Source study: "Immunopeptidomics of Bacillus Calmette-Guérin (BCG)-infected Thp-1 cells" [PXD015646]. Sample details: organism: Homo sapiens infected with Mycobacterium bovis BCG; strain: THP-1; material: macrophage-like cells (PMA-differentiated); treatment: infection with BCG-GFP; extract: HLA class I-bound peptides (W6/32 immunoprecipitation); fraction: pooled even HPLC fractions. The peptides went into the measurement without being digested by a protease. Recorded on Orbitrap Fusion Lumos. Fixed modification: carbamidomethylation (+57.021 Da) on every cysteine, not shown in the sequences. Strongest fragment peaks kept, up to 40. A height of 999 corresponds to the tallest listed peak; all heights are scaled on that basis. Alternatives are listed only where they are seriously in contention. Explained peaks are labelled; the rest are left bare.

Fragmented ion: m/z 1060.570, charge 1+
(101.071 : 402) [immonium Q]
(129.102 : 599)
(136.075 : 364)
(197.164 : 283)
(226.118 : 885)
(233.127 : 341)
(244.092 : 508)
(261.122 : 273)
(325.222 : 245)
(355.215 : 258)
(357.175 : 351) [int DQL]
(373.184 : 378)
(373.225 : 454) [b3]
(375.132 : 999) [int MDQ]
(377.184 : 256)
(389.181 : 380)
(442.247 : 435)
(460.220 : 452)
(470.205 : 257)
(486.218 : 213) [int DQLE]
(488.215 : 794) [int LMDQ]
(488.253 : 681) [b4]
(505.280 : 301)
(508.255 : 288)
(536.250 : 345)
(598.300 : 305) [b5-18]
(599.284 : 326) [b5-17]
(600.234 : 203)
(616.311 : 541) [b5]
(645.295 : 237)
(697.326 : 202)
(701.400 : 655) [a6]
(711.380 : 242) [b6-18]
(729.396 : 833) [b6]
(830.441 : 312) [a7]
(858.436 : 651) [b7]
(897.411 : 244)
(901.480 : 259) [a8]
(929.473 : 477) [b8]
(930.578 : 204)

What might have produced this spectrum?
KLMDQLEAL
Probability: 99%

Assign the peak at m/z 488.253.
mz=488.253; ion=b4; description=the first 4 residues (KLMD), charge 1+

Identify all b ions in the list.
b3, b4, b5, b6, b7 and b8.

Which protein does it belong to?
Vacuolar protein sorting-associated protein VTA1 homolog (VTA1, Q9NP79, Homo sapiens), residues 62 to 70.